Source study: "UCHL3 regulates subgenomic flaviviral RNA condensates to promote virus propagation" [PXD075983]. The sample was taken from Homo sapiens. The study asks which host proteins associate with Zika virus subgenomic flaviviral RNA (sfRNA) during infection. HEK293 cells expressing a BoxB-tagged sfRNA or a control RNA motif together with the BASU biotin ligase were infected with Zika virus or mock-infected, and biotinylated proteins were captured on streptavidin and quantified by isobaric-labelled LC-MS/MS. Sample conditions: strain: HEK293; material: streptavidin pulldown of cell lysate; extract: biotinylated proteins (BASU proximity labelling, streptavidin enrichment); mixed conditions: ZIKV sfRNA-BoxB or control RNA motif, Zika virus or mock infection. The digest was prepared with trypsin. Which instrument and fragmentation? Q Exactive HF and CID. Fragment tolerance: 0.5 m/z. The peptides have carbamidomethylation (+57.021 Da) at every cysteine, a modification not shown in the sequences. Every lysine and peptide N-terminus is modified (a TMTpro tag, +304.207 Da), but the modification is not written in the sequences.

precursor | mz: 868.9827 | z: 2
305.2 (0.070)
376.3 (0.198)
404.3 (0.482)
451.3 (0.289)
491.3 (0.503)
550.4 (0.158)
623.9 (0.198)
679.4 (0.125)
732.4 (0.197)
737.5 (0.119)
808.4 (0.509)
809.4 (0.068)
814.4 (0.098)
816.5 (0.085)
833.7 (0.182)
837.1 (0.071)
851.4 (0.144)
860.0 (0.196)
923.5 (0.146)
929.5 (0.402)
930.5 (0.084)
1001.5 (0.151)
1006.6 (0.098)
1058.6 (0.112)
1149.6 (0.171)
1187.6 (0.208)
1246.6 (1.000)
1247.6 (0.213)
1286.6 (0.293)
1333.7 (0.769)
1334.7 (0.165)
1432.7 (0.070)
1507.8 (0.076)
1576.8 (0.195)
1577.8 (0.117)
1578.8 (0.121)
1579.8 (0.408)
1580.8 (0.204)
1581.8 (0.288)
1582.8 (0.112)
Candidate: VSPPEDEEVK [99%]
Mods: only the fixed ones; Theoretical neutral mass: 1735.9489 Da; Mass error: +1.1 ppm; Share of listed intensity explained: 70%; Bond coverage: 8 of 9; Neutral mass: 1735.951 Da; Residues the ladder does not order: P4-E5
Annotated peaks: a1 = 376.3, b1 = 404.3, y1 = 451.3, b2 = 491.3, y2 = 550.4, y8^2 = 623.9, y3 = 679.4, y4 = 808.4, y4+i = 809.4, b5 = 814.4, precursor-18^2 = 860.0, y5 = 923.5, b6 = 929.5, b6+i = 930.5, b7 = 1058.6, y7 = 1149.6, b8 = 1187.6, y8 = 1246.6, y8+i = 1247.6, b9 = 1286.6, y9 = 1333.7, y9+i = 1334.7